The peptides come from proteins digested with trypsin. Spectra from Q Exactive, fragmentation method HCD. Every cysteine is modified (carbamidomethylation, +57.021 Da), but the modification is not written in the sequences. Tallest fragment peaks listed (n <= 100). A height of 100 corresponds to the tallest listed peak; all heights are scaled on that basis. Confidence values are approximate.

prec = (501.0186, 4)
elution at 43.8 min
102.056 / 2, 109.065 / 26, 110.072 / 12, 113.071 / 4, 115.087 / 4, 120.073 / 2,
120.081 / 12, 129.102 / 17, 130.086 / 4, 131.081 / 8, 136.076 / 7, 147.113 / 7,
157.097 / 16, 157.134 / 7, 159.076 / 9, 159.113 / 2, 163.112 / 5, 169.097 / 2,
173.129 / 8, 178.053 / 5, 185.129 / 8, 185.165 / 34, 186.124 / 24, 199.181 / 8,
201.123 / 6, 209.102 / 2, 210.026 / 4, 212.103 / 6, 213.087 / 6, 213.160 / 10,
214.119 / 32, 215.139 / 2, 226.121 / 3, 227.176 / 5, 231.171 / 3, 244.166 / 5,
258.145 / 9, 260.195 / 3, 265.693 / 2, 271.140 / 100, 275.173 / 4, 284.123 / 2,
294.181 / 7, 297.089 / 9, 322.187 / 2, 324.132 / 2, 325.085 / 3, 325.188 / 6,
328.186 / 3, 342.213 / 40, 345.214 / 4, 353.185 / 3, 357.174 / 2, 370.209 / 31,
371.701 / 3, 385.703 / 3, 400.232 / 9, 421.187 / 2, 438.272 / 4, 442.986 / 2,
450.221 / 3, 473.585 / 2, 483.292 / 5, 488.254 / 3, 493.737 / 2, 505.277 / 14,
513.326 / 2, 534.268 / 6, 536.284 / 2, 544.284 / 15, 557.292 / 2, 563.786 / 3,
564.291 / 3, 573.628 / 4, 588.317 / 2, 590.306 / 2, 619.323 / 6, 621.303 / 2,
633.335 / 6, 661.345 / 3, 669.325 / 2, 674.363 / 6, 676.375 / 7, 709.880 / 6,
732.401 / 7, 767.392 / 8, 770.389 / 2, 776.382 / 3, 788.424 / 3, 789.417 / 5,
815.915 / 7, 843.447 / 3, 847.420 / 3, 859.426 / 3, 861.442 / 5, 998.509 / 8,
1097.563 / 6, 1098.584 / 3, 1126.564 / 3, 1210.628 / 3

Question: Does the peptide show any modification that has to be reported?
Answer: The answer is no.

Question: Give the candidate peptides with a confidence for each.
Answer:
#1 VLASPDAHLVHELNPNFK 99%

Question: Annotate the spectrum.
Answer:
ion	m/z
y1	147.11
y2	294.18
y4	505.28
y5	619.32
y6	732.40
y7	861.44
y8	998.51
y9	1097.56
y11^2+	674.36
y12^2+	709.88
y12^3+	473.59
y13^2+	767.39
y14^2+	815.92
y14^3+	544.28
y15^2+	859.43
b2	213.16
y1-H2O	129.10
y1-NH3	130.09
y4-NH3	488.25
y7-H2O	843.45
b15-H2O^2+	788.42
a2	185.17
internal-PDA	284.12
internal-AHL	322.19
internal-DAH	324.13
internal-LNP	325.19
internal-ELN	357.17
internal-PDAHL	534.27
internal-PDAHLV	633.34
E immonium	102.06
H immonium	110.07
F immonium	120.08

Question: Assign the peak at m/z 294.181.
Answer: The peak at m/z 294.181 is assigned to y2, which represents the last 2 residues (FK), charge 1+.

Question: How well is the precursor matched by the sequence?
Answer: The error is -1.3 ppm relative to the theoretical m/z of 501.0193.

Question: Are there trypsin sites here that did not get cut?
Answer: No site was missed.